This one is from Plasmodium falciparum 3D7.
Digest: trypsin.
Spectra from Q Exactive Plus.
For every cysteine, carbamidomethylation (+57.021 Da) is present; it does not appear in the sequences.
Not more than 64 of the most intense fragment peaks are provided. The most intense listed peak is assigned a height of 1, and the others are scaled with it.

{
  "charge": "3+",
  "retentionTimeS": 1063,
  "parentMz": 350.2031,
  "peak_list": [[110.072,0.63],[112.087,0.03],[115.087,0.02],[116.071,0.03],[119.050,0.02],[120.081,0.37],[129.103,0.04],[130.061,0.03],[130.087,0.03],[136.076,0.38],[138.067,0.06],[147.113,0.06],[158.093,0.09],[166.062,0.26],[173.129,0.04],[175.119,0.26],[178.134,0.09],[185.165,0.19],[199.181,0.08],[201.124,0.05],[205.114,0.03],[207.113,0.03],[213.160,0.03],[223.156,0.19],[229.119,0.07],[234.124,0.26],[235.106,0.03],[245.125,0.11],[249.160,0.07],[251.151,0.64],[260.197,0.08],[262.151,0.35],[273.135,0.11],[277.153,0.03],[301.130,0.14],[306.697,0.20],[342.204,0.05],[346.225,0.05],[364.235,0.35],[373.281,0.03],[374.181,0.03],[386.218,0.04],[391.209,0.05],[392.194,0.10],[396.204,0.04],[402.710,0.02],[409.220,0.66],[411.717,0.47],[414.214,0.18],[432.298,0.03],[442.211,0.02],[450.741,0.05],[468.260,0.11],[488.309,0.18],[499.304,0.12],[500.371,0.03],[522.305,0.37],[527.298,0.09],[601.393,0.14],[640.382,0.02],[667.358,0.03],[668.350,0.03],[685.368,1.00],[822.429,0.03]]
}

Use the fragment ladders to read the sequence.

Precursor neutral mass is 1047.587 Da (m/z 350.2031, charge state 3+).

y ladder as read from the C-terminus, with water plus a proton (19.018) as the base:
y1 175.119: +156.101 = R
y2 262.151: +87.032 = S
y3 409.220: +147.069 = F
y4 522.305: +113.085 = L/I
y5 685.368: +163.063 = Y
y6 822.429: +137.061 = H
Step from the final y ion to the whole peptide (MH+): 226.17 = tentatively L/I + L/I

b-ion ladder, read starting at the N-terminus, from a single proton (1.007):
b? 364.235: +363.228 = a stretch of undetermined residues
b? 527.298: +163.063 = Y
b? 640.382: +113.084 = L/I
Between the last b ion and the whole peptide (MH+ - H2O): 390.20 = a stretch of undetermined residues

So far the sequence reads [226.17 Da]HYLFSR, with masses in place of the unread parts. Leu and Ile weigh the same, so both are written L.

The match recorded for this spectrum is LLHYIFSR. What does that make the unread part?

LL weighs 226.168, for the gap of 226.17.
Total: 1047.587 Da calculated, 1047.587 Da from the precursor.

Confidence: 99%
Matched peaks:
mz,ion
110.072,immonium H
112.087,immonium R-NH3
120.081,immonium F
136.076,immonium Y
158.093,y1-NH3
175.119,y1
199.181,a2
205.114,y3^2
207.113,internal FS-CO
223.156,internal LH-CO
235.106,internal FS
245.125,y2-NH3
249.160,internal YI-CO
251.151,internal LH
262.151,y2
273.135,internal HY-CO
277.153,internal YI
301.130,internal HY
346.225,b3-H2O
364.235,b3
391.209,y3-H2O
392.194,y3-NH3
402.710,y6-H2O^2
409.220,y3
411.717,y6^2
414.214,internal LHY
468.260,y7^2
499.304,a4
522.305,y4
527.298,b4
640.382,b5
667.358,y5-H2O
685.368,y5
822.429,y6